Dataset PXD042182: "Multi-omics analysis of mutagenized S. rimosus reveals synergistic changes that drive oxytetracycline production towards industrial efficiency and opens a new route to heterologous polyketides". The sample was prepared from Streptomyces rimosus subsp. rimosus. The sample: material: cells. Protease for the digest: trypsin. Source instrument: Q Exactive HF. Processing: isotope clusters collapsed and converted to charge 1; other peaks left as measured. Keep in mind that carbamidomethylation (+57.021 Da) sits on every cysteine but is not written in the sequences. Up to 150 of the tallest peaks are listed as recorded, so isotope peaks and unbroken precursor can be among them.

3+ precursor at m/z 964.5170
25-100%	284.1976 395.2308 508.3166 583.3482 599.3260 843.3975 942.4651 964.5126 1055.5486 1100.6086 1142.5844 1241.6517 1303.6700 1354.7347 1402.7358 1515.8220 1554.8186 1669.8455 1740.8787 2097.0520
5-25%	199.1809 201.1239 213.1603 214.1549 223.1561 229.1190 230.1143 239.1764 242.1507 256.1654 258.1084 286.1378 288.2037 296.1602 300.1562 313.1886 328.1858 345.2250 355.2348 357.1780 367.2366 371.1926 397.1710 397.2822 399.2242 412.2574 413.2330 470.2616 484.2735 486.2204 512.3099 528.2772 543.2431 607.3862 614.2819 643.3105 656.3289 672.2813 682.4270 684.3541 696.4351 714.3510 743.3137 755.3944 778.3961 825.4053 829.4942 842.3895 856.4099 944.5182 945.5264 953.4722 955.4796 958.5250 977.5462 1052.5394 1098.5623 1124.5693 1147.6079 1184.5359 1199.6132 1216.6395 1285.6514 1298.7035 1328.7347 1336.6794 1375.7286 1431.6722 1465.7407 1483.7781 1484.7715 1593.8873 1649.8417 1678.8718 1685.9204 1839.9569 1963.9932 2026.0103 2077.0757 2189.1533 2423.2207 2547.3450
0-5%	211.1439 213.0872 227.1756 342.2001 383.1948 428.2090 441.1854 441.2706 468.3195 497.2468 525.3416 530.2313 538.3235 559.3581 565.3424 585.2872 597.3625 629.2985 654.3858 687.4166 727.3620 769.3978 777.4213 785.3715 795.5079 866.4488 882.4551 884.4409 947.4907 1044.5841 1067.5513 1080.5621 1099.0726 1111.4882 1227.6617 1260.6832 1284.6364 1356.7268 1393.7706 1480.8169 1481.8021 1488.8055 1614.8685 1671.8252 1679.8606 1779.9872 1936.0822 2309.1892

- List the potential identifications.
  ALVLADLVAGEVADAEIVSLVEDSVTHR (prob. 99%)

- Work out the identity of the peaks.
  599.3260 is y5 | 714.3510 is y6 | 843.3975 is y7 | 942.4651 is y8 | 1055.5486 is y9 | 528.2772 is y9++ | 1142.5844 is y10 | 1241.6517 is y11 | 1354.7347 is y12 | 1483.7781 is y13 | 1554.8186 is y14 | 1669.8455 is y15 | 1740.8787 is y16 | 1839.9569 is y17 | 2026.0103 is y19 | 2097.0520 is y20 | 1098.5623 is y21++ | 2309.1892 is y22 | 284.1976 is b3 | 397.2822 is b4 | 468.3195 is b5 | 583.3482 is b6 | 696.4351 is b7 | 1124.5693 is y10-H2O | 769.3978 is y14-NH3++ | 958.5250 is p-H2O+++ | 964.5126 is p+++ | 201.1239 is internal SL | 213.1603 is internal LV | 229.1190 is internal DL | 258.1084 is internal AGE | 286.1378 is internal GEV | 300.1562 is internal LAD | 328.1858 is internal DLV | 357.1780 is internal VAGE | 399.2242 is internal VLAD | 1099.0726 is y21++ 13C | 1484.7715 is y13 13C

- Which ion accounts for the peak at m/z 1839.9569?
  The ion y17 accounts for m/z 1839.9569: the last 17 residues (VADAEIVSLVEDSVTHR), charge 1+.

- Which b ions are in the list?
  b3, b4, b5, b6 and b7.